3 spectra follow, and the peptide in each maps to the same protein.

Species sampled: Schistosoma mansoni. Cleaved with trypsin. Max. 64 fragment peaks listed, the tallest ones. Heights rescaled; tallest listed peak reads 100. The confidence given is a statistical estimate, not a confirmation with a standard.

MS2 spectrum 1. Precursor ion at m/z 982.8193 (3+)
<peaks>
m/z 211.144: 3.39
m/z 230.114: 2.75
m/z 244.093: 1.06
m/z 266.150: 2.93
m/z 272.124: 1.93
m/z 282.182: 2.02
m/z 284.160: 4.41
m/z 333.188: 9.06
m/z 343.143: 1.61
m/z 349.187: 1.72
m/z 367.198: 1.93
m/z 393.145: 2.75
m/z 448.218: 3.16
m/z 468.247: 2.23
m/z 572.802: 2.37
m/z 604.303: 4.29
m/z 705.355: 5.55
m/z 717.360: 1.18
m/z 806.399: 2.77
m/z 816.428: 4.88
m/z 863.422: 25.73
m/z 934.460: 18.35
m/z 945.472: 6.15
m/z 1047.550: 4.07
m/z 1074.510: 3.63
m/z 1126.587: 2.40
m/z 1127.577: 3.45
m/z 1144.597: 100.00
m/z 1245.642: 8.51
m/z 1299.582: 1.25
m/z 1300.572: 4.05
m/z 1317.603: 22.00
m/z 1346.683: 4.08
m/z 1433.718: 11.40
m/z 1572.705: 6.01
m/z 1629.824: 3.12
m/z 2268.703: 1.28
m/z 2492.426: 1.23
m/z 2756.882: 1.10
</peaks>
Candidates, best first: {"AASMLDKVEENEPVSTTPLAGTTGVDASR": 0.99}
Ion assignments: 333.188 is y3; 448.218 is y4; 604.303 is y6; 705.355 is y7; 806.399 is y8; 863.422 is y9; 934.460 is y10; 1047.550 is y11; 1144.597 is y12; 572.802 is y12²⁺; 1245.642 is y13; 1346.683 is y14; 1433.718 is y15; 230.114 is b3; 717.360 is b7; 816.428 is b8; 945.472 is b9; 1074.510 is b10; 1317.603 is b12; 1126.587 is y12-H2O; 1127.577 is y12-NH3; 343.143 is b4-H2O; 1299.582 is b12-H2O; 1300.572 is b12-NH3; 211.144 is internal PL; 244.093 is internal EN; 266.150 is internal PVS-H2O; 272.124 is internal GVD; 282.182 is internal PLA; 284.160 is internal PVS

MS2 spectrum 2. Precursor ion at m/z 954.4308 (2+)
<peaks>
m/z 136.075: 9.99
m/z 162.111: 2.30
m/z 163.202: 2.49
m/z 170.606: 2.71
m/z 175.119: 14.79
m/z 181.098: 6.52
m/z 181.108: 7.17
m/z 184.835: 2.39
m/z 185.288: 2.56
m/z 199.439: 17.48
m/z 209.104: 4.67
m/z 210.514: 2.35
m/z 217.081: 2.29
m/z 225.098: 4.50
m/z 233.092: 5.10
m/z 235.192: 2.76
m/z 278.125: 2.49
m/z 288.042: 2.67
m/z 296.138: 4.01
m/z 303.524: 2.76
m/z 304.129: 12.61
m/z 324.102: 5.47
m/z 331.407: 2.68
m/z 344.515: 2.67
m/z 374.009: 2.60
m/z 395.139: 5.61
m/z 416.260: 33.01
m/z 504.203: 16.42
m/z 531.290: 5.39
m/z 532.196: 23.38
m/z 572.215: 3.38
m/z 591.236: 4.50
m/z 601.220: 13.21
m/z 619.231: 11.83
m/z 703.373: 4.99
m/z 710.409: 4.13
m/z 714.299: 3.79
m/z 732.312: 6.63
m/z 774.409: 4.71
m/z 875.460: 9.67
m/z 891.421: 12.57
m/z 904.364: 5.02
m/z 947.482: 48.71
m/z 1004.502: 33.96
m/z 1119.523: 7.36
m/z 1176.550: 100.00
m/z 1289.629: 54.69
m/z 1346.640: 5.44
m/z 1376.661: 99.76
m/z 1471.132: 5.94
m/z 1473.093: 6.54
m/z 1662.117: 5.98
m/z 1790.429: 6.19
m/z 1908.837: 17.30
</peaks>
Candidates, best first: {"YC[+57.0215]AHSIGDETAATDLQR": 0.99}
Ion assignments: 175.119 is y1; 416.260 is y3; 531.290 is y4; 703.373 is y6; 774.409 is y7; 875.460 is y8; 1004.502 is y9; 1119.523 is y10; 1176.550 is y11; 1289.629 is y12; 1376.661 is y13; 324.102 is b2; 395.139 is b3; 532.196 is b4; 619.231 is b5; 732.312 is b6; 904.364 is b8; 601.220 is b5-H2O; 714.299 is b6-H2O; 504.203 is a4; 591.236 is a5; 181.108 is internal AH-CO; 209.104 is internal AH; 217.081 is internal TD; 225.098 is internal HS; 278.125 is internal AHS-H2O; 296.138 is internal AHS; 136.075 is imm Y

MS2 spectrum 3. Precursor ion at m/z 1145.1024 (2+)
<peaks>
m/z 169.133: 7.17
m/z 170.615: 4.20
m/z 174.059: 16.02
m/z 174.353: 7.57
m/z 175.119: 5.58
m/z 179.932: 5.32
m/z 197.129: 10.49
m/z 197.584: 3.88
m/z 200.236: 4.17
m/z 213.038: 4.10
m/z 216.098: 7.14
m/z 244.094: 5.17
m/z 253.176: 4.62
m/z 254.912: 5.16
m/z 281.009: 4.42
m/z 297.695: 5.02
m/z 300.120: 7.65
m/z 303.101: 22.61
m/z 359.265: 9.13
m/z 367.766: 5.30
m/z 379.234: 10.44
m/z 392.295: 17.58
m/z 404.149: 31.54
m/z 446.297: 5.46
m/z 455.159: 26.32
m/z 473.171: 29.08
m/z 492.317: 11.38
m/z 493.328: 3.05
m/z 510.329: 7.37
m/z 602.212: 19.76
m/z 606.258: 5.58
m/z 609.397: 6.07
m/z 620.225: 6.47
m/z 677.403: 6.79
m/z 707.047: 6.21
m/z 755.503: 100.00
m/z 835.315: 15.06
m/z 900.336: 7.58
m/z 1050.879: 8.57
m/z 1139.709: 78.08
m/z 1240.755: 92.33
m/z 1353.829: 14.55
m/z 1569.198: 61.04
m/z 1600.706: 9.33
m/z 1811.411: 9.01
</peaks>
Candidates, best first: {"[+42.0106]-METSENTTITPSSIPVLSLVK": 0.99}
Ion assignments: 359.265 is y3; 446.297 is y4; 755.503 is y7; 1139.709 is y11; 1240.755 is y12; 1353.829 is y13; 174.059 is b1; 303.101 is b2; 404.149 is b3; 620.225 is b5; 835.315 is b7; 473.171 is b4-H2O; 602.212 is b5-H2O; 169.133 is internal PV-CO; 197.129 is internal PV; 216.098 is internal NT; 244.094 is internal EN; 510.329 is internal PVLSL; 609.397 is internal PVLSLV

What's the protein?
Signal recognition particle subunit SRP68 (G4VPU6).

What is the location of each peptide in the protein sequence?
METSENTTITPSSIPVLSLVK (1-21), YCAHSIGDETAATDLQR (201-217), AASMLDKVEENEPVSTTPLAGTTGVDASR (519-547).

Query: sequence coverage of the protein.
The sequence coverage is 67 of 637 residues, equal to 11%.